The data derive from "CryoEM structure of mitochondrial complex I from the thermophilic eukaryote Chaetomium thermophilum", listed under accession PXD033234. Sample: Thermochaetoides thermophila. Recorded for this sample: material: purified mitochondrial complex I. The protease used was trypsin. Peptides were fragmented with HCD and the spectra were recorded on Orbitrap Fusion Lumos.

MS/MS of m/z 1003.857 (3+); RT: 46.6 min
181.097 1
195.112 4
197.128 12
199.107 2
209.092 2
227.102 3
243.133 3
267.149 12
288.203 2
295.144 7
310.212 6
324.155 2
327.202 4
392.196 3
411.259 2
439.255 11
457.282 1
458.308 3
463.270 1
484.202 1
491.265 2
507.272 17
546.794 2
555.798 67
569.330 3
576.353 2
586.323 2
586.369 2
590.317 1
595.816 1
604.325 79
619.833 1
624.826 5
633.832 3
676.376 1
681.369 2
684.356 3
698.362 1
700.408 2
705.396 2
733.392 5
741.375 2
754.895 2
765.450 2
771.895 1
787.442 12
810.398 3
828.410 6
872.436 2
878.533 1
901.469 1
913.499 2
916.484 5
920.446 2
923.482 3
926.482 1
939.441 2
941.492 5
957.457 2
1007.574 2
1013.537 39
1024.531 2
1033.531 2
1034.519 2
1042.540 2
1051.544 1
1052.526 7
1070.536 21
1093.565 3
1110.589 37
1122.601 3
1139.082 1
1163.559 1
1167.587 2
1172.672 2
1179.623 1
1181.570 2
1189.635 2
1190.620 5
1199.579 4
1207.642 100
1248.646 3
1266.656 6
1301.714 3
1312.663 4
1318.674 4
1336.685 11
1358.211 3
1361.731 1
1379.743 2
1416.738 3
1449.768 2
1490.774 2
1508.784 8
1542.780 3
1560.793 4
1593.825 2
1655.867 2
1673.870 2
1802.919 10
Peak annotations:
m/z 181.097: internal PT-18
m/z 195.112: internal PP
m/z 197.128: internal PV
m/z 199.107: internal PT
m/z 209.092: internal EP-18
m/z 227.102: internal EP
m/z 243.133: internal LE
m/z 267.149: a2
m/z 288.203: y2
m/z 295.144: b2
m/z 310.212: internal PVL
m/z 324.155: internal EPP
m/z 327.202: internal PTK
m/z 392.196: b3
m/z 439.255: internal PVLE
m/z 457.282: internal FPVL
m/z 458.308: y4
m/z 463.270: a4
m/z 491.265: b4
m/z 507.272: y9^2+
m/z 546.794: y10-18^2+
m/z 555.798: y10^2+
m/z 569.330: internal PTKLE
m/z 586.369: y5
m/z 595.816: y11-17^2+
m/z 604.325: y11^2+
m/z 684.356: internal PTKLED
m/z 700.408: y6
m/z 705.396: a6
m/z 733.392: b6
m/z 771.895: b14-18^2+
m/z 787.442: y7
m/z 916.484: y8
m/z 941.492: b17-18^2+
m/z 1013.537: y9
m/z 1093.565: y10-17
m/z 1110.589: y10
m/z 1139.082: y21^2+
m/z 1172.672: b10
m/z 1189.635: y11-18
m/z 1190.620: y11-17
m/z 1207.642: y11
m/z 1301.714: b11
m/z 1318.674: y12-18
m/z 1336.685: y12
m/z 1358.211: y25^2+
m/z 1416.738: b12
m/z 1449.768: y13
m/z 1542.780: b14-18
m/z 1560.793: b14
m/z 1593.825: y15
m/z 1655.867: b15-18
m/z 1673.870: b15
m/z 1802.919: b16
Leading candidate: FFPVLEPTKLEDGSIEPPPESNQGILR
Confidence: 0.99
Close rivals: none in contention
PTMs: none
Molecular formula: C137H213N33O43
Monoisotopic mass: 3008.5495 Da
Bond coverage: 18 of 26
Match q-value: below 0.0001
Protein: Putative lipid-binding protein (CTHT_0056130, G0SC68)
Residues: 560-586
Species: Chaetomium thermophilum
Precursor neutral mass: 3008.549 Da